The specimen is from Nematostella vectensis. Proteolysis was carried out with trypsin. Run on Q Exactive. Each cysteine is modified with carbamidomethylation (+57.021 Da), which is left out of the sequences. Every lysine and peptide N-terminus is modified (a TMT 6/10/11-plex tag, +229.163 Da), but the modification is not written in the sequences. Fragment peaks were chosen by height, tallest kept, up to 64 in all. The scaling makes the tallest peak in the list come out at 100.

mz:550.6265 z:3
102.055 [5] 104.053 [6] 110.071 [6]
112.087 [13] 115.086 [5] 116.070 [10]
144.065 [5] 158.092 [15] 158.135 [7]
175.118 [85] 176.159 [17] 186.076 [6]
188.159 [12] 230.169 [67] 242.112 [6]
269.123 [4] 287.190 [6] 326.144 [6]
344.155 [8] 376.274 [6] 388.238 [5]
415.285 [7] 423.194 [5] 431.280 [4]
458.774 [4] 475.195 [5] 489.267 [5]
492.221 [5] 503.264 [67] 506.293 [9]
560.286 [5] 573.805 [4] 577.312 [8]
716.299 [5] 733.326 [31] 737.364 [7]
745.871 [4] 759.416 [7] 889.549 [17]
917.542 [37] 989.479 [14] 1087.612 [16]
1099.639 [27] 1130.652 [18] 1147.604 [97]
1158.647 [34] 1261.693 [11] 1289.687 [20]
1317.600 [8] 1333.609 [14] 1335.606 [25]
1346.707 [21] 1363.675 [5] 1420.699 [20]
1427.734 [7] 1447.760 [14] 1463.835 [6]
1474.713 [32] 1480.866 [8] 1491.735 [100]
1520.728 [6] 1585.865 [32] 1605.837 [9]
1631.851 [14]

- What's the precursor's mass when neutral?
  Neutral mass: 1648.858 Da; formula: (m/z − 1.00728) × 3.

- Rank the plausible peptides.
  GTDGKP[+15.9949]GAMGER
Confidence: high
Other candidates: GTDGKPGAM[+15.9949]GER - very low

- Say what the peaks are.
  {"175.118": "y1", "492.221": "y4", "733.326": "y7", "1147.604": "y9", "1363.675": "y11", "287.190": "b1", "388.238": "b2", "503.264": "b3", "560.286": "b4", "917.542": "b5", "1087.612": "b7", "1158.647": "b8", "1289.687": "b9", "1346.707": "b10", "158.092": "y1-NH3", "344.155": "y3-NH3", "475.195": "y4-NH3", "716.299": "y7-NH3", "889.549": "a5", "1130.652": "a8", "1261.693": "a9", "242.112": "int. P[+15.9949]GA", "415.285": "int. GK", "102.055": "imm(E)", "104.053": "imm(M)", "112.087": "imm(R-NH3)", "230.169": "whole tag"}

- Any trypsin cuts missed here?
  None.

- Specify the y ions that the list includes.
  y1, y4, y7, y9 and y11.

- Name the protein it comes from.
  Uncharacterized protein (NEMVEDRAFT_v1g204742, A7S046), residues 630 to 641.